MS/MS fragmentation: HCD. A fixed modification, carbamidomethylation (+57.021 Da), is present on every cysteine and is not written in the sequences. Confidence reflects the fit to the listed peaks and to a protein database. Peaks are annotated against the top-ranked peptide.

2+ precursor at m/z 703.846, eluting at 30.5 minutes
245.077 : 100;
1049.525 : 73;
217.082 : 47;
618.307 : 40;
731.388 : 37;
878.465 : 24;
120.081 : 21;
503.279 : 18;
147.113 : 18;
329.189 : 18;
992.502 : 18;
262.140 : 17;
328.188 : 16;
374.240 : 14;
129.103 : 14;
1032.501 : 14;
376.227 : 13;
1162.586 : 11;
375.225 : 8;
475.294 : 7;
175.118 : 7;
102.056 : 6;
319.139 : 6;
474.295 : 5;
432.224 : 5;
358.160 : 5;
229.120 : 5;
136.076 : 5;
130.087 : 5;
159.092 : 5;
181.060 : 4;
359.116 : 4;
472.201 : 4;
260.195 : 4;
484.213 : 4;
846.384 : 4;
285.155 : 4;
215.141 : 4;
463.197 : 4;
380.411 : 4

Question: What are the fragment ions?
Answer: b2 (245.077); y9 (1049.525); a2 (217.082); y5 (618.307); y6 (731.388); y7 (878.465); immonium F (120.081); y4 (503.279); y1 (147.113); y8 (992.502); y3 (374.240); y1-H2O (129.103); y9-NH3 (1032.501); immonium E (102.056); int(GNF) (319.139); int(IGNF) (432.224); b3 (358.160); int(ID) (229.120); y1-NH3 (130.087); int(DEN) (359.116); int(IDEN) (472.201); y2 (260.195); int(IGN) (285.155)

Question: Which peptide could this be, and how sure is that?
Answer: DEIGNFIDENLK (99%)

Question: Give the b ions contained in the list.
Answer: b2 and b3.

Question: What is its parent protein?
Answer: Cadherin-1 (CDH1, P12830), residues 805 to 816.

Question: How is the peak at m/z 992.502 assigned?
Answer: The peak at m/z 992.502 is the ion y8, which here means the last 8 residues (NFIDENLK), charge 1+.

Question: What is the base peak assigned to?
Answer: Peak at m/z 245.077, assigned b2: the first 2 residues (DE), charge 1+.